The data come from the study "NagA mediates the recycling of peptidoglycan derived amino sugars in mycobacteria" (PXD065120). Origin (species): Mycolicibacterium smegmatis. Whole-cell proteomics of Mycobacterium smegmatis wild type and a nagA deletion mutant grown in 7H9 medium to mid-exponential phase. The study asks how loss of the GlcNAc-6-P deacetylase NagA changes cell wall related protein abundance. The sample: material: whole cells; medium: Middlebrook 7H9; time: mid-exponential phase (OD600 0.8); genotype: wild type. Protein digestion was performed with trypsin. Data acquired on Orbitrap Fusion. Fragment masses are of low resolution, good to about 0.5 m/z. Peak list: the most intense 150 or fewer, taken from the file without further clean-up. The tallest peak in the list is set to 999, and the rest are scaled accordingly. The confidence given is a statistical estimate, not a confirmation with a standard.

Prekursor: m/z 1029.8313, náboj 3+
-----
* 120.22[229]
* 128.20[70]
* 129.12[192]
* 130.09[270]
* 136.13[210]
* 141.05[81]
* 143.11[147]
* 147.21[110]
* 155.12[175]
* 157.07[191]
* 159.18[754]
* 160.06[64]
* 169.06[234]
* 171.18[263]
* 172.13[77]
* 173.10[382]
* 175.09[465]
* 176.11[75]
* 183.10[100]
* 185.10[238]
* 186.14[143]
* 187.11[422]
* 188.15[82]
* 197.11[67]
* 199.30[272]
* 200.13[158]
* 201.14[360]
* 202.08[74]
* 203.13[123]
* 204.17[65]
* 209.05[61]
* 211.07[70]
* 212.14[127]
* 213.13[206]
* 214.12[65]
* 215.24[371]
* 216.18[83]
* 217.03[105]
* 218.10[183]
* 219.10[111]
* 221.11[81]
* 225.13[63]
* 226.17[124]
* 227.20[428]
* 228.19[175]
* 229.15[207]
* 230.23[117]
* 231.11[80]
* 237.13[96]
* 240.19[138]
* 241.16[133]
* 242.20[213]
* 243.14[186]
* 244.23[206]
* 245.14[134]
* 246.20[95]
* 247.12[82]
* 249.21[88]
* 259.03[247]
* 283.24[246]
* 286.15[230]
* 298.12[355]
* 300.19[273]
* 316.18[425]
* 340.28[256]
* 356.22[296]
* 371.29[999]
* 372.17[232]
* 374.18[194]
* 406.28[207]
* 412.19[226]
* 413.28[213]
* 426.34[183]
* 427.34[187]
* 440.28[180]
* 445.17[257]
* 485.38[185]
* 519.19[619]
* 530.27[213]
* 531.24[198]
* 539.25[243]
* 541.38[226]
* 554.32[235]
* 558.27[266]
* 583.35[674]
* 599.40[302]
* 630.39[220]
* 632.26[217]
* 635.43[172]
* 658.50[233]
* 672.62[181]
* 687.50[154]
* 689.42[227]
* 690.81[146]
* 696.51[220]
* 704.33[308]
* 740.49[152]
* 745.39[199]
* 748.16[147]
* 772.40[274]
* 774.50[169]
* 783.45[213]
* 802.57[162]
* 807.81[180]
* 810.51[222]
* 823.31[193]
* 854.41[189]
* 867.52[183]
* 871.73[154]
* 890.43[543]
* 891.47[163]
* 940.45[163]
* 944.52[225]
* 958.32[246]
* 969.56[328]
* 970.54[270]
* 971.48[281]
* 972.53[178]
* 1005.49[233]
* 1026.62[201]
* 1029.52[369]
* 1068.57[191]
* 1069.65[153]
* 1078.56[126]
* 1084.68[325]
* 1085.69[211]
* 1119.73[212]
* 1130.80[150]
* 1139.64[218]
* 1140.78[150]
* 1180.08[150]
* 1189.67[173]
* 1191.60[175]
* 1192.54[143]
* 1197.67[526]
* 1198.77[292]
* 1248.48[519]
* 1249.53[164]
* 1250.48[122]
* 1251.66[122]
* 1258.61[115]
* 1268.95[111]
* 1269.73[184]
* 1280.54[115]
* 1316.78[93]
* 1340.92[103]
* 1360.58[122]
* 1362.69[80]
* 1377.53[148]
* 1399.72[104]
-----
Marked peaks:
ion	m/z
immonium F	120.22
y1-H2O	129.12
y1-NH3	130.09
y1	147.21
immonium W	159.18
y2-NH3	201.14
b2-H2O	209.05
y2	218.10
b2	227.20
y3-NH3	316.18
b3-H2O	356.22
b3	374.18
y4-NH3	445.17
y5	519.19
b11 2+	599.40
b5	632.26
y7	704.33
b6	745.39
a7	774.50
y9	890.43
y9 13C	891.47
y10	1005.49
b10	1084.68
b10 13C	1085.69
y11	1191.60
y11 13C	1192.54
b11	1197.67
b11 13C	1198.77
y12	1248.48
y12 13C	1249.53
y13-NH3	1360.58
y13	1377.53
Leading candidate: ILFEEIGPGQLVTVDVEGWDGEGQGEDAK - confident, 99%
Mods: none
Molecular formula: C136H207N33O49
Calculated monoisotopic mass: 3086.4720 Da
Matched intensity: 29%
Bonds covered: 15 of 28
Neutral mass: 3086.472 Da
Order not fixed by the main ion series: G7-Q10, V12-V16, G21-E22, G23-Q24, G25-D27